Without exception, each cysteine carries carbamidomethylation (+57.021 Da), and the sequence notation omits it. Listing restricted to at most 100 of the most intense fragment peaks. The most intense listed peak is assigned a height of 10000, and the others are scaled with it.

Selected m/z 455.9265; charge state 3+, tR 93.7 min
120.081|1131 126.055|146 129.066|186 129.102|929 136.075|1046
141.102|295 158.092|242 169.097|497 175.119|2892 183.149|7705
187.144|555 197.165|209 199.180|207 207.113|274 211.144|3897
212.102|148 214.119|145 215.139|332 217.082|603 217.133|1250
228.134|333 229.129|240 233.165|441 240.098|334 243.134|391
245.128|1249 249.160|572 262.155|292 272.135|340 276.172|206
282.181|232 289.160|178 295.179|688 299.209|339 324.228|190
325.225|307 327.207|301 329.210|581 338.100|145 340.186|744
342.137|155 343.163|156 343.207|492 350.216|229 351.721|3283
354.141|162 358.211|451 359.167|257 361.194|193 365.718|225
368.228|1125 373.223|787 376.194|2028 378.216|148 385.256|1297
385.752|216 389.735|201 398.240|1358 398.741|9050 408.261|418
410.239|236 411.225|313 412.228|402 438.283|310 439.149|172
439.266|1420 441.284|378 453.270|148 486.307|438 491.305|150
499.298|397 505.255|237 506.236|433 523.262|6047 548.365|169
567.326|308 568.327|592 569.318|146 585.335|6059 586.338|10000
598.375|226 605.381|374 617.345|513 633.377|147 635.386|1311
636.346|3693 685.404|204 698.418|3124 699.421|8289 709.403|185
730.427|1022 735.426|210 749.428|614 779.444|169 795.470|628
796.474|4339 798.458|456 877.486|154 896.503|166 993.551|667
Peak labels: 175.12 -> y1+, 289.16 -> y2+, 376.19 -> y3+, 523.26 -> y4+, 636.35 -> y5+, 749.43 -> y6+, 896.50 -> y7+, 993.55 -> y8+, 245.13 -> b2+, 373.22 -> b3+, 617.35 -> b5+, 730.43 -> b6+, 365.72 -> b6++, 158.09 -> y1-NH3+, 272.14 -> y2-NH3+, 359.17 -> y3-NH3+, 505.26 -> y4-H2O+, 506.24 -> y4-NH3+, 217.13 -> a2+, 358.21 -> internal PFI, 486.31 -> internal KPFI, 120.08 -> imm F
Top candidate: PFKPFIIFSNR (very high, 99%)
PTMs: none; Monoisotopic mass: 1364.7605 Da; Precursor mass error: -2.1 ppm; Share of listed intensity explained: 23%; Cleavages seen: 9 of 10; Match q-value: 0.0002; Protein: Prolow-density lipoprotein receptor-related protein 1 (LRP1, Q07954); Protein positions: 1266-1276; Protein's organism: Homo sapiens; Observed mass: 1364.758 Da; Order not shown by the fragments: P1-F2

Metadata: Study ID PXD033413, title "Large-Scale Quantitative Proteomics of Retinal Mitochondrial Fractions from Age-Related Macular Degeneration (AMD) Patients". The biological material was derived from Homo sapiens. Conditions of this sample: material: retinal pigment epithelium, organelle-enriched fraction; clinical group: no AMD (Minnesota Grading System stage 1). enzyme=trypsin. Mass spectrometer: Orbitrap Fusion Lumos.